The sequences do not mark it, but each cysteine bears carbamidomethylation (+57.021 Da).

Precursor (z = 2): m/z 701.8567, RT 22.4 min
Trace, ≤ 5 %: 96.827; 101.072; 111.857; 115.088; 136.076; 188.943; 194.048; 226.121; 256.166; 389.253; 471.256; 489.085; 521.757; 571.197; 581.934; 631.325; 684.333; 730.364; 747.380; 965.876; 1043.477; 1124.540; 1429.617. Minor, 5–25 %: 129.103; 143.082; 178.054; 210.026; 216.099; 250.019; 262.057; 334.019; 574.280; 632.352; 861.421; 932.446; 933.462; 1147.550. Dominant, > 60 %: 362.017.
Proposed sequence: AALSQANN(+0.98)GWNKK (confidence 0.99)
Modifications: deamidation on N8; Formula: C60H95N19O20; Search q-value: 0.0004; Protein match: Coilin (COIL, Q8RWK8); Precursor neutral mass: 1401.699 Da; Order not shown by the fragments: S4-Q5, G9-W10, N11-K13
Identified fragments:
m/z 101.07: Imm-Q
m/z 115.09: a2
m/z 129.10: y1-H2O
m/z 143.08: b2
m/z 256.17: b3
m/z 389.25: y3
m/z 471.26: b5
m/z 574.28: y10 2+
m/z 632.35: y5
m/z 747.38: y6
m/z 861.42: y7
m/z 1147.55: y10

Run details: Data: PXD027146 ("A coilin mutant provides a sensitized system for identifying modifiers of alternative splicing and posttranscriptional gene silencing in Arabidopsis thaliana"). Sample origin: Arabidopsis thaliana. Recorded for this sample: strain: Col-0; material: seedlings; time: 2 weeks old. The proteins had been digested by trypsin. Fragment spectra were generated by HCD and measured on Q Exactive.